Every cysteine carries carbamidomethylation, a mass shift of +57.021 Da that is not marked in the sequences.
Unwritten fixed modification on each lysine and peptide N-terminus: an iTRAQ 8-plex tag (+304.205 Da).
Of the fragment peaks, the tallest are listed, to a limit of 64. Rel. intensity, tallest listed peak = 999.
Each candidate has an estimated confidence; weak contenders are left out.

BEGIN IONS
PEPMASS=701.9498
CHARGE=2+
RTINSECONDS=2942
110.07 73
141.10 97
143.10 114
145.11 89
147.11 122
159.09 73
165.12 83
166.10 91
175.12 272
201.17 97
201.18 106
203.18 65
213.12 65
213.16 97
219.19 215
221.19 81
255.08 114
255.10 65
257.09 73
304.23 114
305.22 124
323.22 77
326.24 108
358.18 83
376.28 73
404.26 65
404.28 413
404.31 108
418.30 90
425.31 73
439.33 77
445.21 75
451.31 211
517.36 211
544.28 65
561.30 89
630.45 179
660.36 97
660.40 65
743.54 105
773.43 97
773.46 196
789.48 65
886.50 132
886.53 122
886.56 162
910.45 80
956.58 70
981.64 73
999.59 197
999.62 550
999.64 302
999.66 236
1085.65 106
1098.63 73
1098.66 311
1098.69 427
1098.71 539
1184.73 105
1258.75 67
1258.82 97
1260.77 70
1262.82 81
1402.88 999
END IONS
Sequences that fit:
1) VLILVVSAER	99%
Calculated monoisotopic mass: 1401.8862 Da
Intensity explained: 29%
Bond coverage: 6 of 9
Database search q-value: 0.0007
Protein: Diphosphomevalonate decarboxylase (MVD, A0ABI7WEF3)
Position in protein: 198-207
Species: Felis catus
Peaks accounted for: 175.12 y1, 326.24 int. ILV, 358.18 y3-NH3, 376.28 a1, 404.28 b1, 425.31 int. ILVV, 439.33 int. LILV, 445.21 y4-NH3, 517.36 b2, 544.28 y5-NH3, 561.30 y5, 630.45 b3, 660.36 y6, 743.54 b4, 773.46 y7, 886.53 y8, 999.62 y9

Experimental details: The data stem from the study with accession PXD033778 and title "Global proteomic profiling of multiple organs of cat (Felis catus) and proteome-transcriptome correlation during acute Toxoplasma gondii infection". In terms of species, the sample is from Felis catus. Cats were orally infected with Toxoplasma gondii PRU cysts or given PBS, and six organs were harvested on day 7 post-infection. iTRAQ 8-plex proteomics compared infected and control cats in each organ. Experimental condition: time: 7 days post-infection. Proteins were cut into peptides with trypsin. Recorded on TripleTOF 5600.